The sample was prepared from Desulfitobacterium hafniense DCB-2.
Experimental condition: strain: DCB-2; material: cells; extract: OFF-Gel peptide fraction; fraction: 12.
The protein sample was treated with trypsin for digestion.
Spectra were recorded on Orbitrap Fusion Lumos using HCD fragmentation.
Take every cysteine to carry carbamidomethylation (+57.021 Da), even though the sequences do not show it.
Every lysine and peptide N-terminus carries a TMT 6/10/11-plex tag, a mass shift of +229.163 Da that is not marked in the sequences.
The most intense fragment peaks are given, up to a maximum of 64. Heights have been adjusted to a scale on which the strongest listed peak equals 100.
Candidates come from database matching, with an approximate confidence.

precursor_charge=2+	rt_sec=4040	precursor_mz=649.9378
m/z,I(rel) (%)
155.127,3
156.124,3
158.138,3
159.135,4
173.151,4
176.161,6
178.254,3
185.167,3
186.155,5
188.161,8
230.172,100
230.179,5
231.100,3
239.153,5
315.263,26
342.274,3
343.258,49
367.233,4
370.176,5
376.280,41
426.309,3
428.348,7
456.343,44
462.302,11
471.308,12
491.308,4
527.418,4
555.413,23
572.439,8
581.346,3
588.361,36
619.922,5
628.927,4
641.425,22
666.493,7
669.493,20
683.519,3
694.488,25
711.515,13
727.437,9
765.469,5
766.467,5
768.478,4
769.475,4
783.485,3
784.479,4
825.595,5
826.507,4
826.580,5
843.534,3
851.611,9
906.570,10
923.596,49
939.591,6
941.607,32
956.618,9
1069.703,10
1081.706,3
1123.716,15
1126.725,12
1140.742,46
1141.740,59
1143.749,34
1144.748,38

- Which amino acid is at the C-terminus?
  The residue is lysine (K).

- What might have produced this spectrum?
  IIVRPDK (99%)

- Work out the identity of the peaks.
  y1 (376.28), y2 (491.31), y3 (588.36), y5 (843.53), y6 (956.62), b1 (343.26), b2 (456.34), b3 (555.41), b4 (711.52), b6 (923.60), b6++ (462.30), y4-NH3 (727.44), y5-NH3 (826.51), y6-NH3 (939.59), b4-NH3 (694.49), b6-NH3 (906.57), a1 (315.26), a2 (428.35), a3 (527.42), a4 (683.52), precursor-NH3++ (641.43), whole tag (230.17)

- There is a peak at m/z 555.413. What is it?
  You are looking at b3 at m/z 555.413, which corresponds to the first 3 residues (IIV), charge 1+.

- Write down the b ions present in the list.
  b1, b2, b3, b4 and b6.

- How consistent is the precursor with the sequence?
  The calculated m/z is 649.9317, so the error is +9.5 ppm.

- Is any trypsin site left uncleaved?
  No, none.